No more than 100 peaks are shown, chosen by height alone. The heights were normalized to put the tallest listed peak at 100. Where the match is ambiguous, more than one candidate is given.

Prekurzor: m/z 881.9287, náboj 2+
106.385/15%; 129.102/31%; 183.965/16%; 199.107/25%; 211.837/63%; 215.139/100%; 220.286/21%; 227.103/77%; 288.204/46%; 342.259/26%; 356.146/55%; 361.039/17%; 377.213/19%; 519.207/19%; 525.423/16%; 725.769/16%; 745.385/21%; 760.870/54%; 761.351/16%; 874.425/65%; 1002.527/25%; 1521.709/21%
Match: EIPEEYKEQAEELR 90%
Modifications: none
Chemical formula: C76H119N19O29
Precursor error: +0.4 ppm
Bond coverage: 5 of 13
Protein match: Elongation factor G (fusA, P80868)
Annotation: 199.107 [int(PE-CO)] | 215.139 [a2] | 227.103 [int(PE)] | 288.204 [y2] | 356.146 [int(PEE)] | 519.207 [int(PEEY)] | 745.385 [y6] | 760.870 [y12²⁺] | 874.425 [y7] | 1002.527 [y8]

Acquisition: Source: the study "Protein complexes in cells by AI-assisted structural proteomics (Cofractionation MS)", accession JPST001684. Taxon: Bacillus subtilis subsp. subtilis str. 168. Experimental condition: strain: 168. Proteolytic enzyme: trypsin. The measurements were made on Q Exactive.